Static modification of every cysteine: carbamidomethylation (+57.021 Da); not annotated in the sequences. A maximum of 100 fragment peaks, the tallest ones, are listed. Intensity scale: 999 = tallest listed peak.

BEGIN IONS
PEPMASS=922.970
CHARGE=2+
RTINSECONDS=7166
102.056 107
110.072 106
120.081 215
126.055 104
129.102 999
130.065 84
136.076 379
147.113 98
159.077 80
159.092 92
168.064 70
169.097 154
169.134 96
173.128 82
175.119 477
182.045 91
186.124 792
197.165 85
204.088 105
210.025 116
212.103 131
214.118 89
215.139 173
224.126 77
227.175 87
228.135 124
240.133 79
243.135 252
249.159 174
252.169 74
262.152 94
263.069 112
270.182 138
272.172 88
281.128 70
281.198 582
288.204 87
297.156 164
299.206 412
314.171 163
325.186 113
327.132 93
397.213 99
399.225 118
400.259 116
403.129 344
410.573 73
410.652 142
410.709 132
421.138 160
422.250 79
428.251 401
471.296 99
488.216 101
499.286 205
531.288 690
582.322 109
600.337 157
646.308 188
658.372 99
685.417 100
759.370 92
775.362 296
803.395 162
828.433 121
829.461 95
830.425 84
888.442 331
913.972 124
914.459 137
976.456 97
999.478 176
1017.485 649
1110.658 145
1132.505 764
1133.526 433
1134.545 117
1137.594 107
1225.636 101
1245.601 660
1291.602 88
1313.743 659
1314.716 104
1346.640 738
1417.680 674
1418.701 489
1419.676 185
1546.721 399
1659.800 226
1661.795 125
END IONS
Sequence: GKLEATLDELEDNLER
Conf.: 0.99
Competing matches: -
Modified residues: none; Formula: C77H129N21O31; Calculated mass: 1843.9163 Da; Bond coverage: 12 of 15; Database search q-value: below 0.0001; Protein match: Myosin tail domain-containing protein (DPMN_036197, A0A9D4MAI0); Location: 229-244; Measured neutral mass: 1843.925 Da; Stretches of unproven order: G1-K2, N13-E15
What each peak is: imm. E (102.06), b2-NH3 (169.10), y1 (175.12), b2 (186.12), int. TL (215.14), int. NL (228.14), int. LE (243.14), b3-H2O (281.20), b3 (299.21), int. LEA (314.17), b4 (428.25), a5 (471.30), b5 (499.29), y4 (531.29), b6-H2O (582.32), b6 (600.34), y5 (646.31), y6 (775.36), y7 (888.44), precursor-NH3++ (914.46), y8-H2O (999.48), y8 (1017.49), y9 (1132.51), y10 (1245.60), y11 (1346.64), y12 (1417.68), y13 (1546.72), y14 (1659.80)

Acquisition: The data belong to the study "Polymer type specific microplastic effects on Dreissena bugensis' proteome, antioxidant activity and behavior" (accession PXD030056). Species of origin: Dreissena rostriformis bugensis. Protease: trypsin. Tandem mass spectra were obtained on Q Exactive HF-X.